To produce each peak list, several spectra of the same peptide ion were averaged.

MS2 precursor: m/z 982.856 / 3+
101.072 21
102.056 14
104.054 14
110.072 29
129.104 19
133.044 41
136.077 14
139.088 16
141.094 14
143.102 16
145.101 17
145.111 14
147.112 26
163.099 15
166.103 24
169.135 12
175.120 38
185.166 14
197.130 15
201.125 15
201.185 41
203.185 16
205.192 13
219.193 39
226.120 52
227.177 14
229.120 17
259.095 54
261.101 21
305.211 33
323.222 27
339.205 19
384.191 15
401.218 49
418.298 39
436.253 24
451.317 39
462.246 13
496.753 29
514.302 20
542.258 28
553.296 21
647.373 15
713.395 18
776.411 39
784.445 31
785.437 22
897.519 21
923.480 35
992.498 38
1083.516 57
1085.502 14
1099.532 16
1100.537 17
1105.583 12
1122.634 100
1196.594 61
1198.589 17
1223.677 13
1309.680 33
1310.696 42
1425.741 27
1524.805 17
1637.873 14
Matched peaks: y1 = 175.120, y3 = 401.218, y4 = 514.302, y6 = 713.395, y7 = 784.445, y8 = 897.519, y10 = 1122.634, y11 = 1223.677, y12 = 1310.696, y13 = 1425.741, y14 = 1524.805, y15 = 1637.873, b1 = 418.298, b4 = 647.373, b5 = 776.411, b6 = 923.480, b7 = 1083.516, b8 = 1196.594, b9 = 1309.680, y3-NH3 = 384.191, y10-NH3^2 = 553.296, PQ internal = 226.120, II internal = 227.177, PQI internal = 339.205, Q immonium = 101.072, E immonium = 102.056, C(cam) immonium = 133.044, tag ion = 305.211, y7+i = 785.437
Ranked matches:
* (itraq8)-LGGDEFC(cam)IILVDSTPQIAAQLPER	0.99
Mods: an iTRAQ 8-plex tag on the N-terminus and carbamidomethylation on C7 | Chemical formula: C123[13C]7H212N33[15N]O41S | Monoisotopic mass: 2945.5475 Da | Intensity explained: 55% | Cleavages seen: 18 of 23 | Species: Escherichia coli | Residues whose order the peaks leave open: G2-D4, P15-Q16, A19-Q20, P22-E23

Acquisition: This sample is of Escherichia coli origin. Fragmentation = HCD.